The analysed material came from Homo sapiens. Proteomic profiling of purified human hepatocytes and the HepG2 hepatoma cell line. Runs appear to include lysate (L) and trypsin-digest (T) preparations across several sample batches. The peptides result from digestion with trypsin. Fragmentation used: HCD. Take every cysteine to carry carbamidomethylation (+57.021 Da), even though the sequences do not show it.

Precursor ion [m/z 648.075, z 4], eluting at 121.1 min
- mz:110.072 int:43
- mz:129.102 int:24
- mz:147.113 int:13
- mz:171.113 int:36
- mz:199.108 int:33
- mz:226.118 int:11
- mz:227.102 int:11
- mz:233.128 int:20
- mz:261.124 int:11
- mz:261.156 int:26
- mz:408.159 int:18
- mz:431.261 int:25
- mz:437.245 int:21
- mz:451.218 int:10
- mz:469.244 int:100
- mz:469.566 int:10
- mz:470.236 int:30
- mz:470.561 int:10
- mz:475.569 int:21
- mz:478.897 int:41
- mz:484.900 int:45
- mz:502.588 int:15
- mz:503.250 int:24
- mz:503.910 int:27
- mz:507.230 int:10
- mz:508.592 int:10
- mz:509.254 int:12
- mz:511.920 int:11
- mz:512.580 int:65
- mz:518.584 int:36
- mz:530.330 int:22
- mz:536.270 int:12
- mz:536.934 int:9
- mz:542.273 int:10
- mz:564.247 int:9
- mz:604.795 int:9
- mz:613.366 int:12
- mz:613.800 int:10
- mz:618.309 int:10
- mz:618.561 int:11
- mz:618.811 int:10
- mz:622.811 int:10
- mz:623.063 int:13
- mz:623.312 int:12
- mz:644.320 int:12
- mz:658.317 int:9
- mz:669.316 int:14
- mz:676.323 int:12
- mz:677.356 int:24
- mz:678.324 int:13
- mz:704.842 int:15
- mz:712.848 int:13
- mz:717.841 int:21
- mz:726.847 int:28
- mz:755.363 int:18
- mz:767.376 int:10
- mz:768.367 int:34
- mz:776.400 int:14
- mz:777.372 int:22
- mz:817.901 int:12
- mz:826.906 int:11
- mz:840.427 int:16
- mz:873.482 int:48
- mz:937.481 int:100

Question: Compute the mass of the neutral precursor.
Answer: Subtract 1.00728 from the m/z and multiply the result by 4: 2588.271 Da.

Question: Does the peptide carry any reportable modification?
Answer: Yes, the following: oxidation on M17.

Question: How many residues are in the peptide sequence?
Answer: Length: 22 residues.

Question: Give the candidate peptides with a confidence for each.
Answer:
1. TPEELQAERNFHTVPYM(+15.99)VGINK [99%]

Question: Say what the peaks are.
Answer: y8(2+) 469.244, y8 937.481, y8-CH4SO 873.482, b12(3+) 484.900, immonium H 110.072, b13(3+) 518.584, a2 171.113, b13-H2O(2+) 768.367, b2 199.108, b12(2+) 726.847, y2 261.156, y4 431.261, y1-H2O 129.102, b13(2+) 777.372, y5 530.330, b12-H2O(2+) 717.841, y8-CH4SO(2+) 437.245, int. PY-CO 233.128, int. PYM(+15.99) 408.159, y7 840.427, y1 147.113, y21(4+) isotope 623.063, y21(4+) 2nd isotope 623.312, y6-CH4SO 613.366, b14-H2O(2+) 817.901, int. PY 261.124, int. PE 227.102, b14(2+) 826.906, y21(4+) 622.811, int. VPYM(+15.99) 507.230, int. PYM(+15.99)VG 564.247, b11(2+) 658.317